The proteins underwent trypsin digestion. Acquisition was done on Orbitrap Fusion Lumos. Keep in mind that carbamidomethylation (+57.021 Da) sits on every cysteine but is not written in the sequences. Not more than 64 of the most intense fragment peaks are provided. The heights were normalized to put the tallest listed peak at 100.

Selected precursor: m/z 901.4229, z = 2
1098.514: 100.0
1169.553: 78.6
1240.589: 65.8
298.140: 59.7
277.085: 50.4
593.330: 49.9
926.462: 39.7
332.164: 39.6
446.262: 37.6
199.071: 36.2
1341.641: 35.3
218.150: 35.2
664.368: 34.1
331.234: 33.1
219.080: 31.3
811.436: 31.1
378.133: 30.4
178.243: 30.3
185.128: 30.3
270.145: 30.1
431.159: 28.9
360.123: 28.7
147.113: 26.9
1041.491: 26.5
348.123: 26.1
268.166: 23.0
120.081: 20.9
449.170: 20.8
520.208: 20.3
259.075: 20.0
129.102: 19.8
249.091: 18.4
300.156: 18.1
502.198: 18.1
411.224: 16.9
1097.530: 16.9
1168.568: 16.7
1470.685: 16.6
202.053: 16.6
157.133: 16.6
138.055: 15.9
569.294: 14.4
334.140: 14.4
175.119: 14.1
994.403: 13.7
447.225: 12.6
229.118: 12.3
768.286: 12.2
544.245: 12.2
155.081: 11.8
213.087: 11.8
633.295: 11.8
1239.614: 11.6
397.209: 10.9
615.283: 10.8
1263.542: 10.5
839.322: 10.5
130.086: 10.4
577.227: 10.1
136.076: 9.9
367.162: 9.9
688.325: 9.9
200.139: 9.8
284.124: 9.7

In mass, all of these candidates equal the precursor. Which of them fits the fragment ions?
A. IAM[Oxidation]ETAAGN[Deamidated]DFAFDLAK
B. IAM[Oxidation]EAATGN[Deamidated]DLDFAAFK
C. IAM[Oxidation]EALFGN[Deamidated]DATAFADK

Choice A (IAM[Oxidation]ETAAGN[Deamidated]DFAFDLAK). Matches (b and y ions) = 17 for A, 9 for B and 5 for C.

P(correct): 99%
Assigned peaks:
* 1098.514 = y10
* 1169.553 = y11
* 1240.589 = y12
* 277.085 = int M[Oxidation]E
* 593.330 = y5
* 926.462 = y8
* 332.164 = b3
* 446.262 = y4
* 1341.641 = y13
* 218.150 = y2
* 664.368 = y6
* 331.234 = y3
* 219.080 = int AM[Oxidation]
* 811.436 = y7
* 378.133 = int M[Oxidation]ET
* 185.128 = b2
* 360.123 = int M[Oxidation]ET-18
* 147.113 = y1
* 1041.491 = y9
* 348.123 = int AM[Oxidation]E
* 268.166 = b3-64
* 120.081 = immonium F
* 449.170 = int AM[Oxidation]ET
* 259.075 = int M[Oxidation]E-18
* 129.102 = y1-18
* 249.091 = int M[Oxidation]E-28
* 300.156 = int DLA
* 1470.685 = y14
* 157.133 = a2
* 569.294 = b6-64
* 334.140 = int DFA
* 447.225 = int AFDL
* 229.118 = int DL
* 544.245 = b5-18
* 633.295 = b6
* 397.209 = b4-64
* 615.283 = b6-18
* 130.086 = y1-17
* 200.139 = y2-18